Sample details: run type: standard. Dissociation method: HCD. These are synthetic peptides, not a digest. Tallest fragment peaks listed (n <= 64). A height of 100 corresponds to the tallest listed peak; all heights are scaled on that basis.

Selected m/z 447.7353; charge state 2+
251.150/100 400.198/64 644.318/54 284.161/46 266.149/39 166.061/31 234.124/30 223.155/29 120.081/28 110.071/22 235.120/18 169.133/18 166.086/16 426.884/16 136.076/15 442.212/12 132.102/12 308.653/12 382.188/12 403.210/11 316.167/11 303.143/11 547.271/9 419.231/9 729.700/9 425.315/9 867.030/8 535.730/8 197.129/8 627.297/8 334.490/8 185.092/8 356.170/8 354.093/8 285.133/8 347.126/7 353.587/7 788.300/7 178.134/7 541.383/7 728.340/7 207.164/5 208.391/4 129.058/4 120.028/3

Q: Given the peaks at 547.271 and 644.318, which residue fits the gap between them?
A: Gap: 97.047 | Match: proline (P) | Residue mass: 97.053

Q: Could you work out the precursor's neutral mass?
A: By the relation M = (m/z − 1.00728) × 2, M is 893.456 Da.

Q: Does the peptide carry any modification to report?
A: No.

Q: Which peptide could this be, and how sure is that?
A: LHPFPHF
Assignment confidence: 99%

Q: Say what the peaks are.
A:
y1 166.086
y2 303.143
y3 400.198
y4 547.271
y5 644.318
b2 251.150
y2-H2O 285.133
y3-H2O 382.188
a2 223.155
int(HP) 235.120
imm(H) 110.071
imm(F) 120.081

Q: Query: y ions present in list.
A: y1, y2, y3, y4 and y5.

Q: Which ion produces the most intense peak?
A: The annotation at m/z 251.150 is b2, which stands for the first 2 residues (LH), charge 1+.

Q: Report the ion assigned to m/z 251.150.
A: Assignment for m/z 251.150: b2, i.e. the first 2 residues (LH), charge 1+.